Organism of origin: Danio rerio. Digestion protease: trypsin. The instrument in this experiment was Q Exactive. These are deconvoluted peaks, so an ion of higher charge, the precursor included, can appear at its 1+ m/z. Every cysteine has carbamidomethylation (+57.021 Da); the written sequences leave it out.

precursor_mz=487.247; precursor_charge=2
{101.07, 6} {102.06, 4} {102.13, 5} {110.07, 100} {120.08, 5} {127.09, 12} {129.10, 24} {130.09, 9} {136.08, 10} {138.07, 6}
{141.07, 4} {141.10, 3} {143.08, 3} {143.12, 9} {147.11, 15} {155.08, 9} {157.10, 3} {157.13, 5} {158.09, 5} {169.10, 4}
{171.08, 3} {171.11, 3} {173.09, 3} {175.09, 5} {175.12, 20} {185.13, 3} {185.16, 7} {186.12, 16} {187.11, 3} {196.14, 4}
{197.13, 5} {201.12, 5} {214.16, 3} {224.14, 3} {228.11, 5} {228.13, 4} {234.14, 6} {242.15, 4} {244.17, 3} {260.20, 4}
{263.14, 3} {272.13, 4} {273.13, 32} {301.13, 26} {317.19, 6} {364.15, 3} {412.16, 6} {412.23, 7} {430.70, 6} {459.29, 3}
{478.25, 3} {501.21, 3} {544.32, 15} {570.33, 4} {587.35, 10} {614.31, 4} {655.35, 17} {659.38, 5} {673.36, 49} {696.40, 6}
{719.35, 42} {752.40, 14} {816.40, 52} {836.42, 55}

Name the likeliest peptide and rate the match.
HYEALANR
Estimated confidence: near certain

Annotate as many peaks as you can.
110.07 -> imm H, 836.42 -> y7, 673.36 -> y6, 273.13 -> a2, 301.13 -> b2, 175.12 -> y1, 655.35 -> y6-18, 544.32 -> y5, 136.08 -> imm Y, 412.16 -> b3-18, 158.09 -> y1-17, 157.13 -> int(AL-28), 102.06 -> imm E, 272.13 -> y2-17, 364.15 -> int(YEA), 185.13 -> int(AL), 501.21 -> b4